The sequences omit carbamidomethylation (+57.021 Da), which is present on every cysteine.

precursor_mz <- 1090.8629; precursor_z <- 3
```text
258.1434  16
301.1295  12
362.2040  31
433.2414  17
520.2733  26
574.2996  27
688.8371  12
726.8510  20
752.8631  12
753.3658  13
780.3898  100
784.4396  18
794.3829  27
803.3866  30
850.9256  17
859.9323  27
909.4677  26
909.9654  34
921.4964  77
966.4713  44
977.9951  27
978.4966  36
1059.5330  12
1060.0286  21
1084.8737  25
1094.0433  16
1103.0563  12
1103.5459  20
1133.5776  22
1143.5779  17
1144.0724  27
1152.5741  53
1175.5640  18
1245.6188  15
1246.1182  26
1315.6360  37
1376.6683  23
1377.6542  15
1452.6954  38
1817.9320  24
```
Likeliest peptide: unassigned
Measured neutral mass: 3269.567 Da

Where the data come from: Source organism: Bombyx mori. Sample conditions: material: whole animal; time: egg, freshly laid (white); stage: egg. Proteolysis: trypsin. Recorded with HCD fragmentation (instrument: Orbitrap Exploris 480).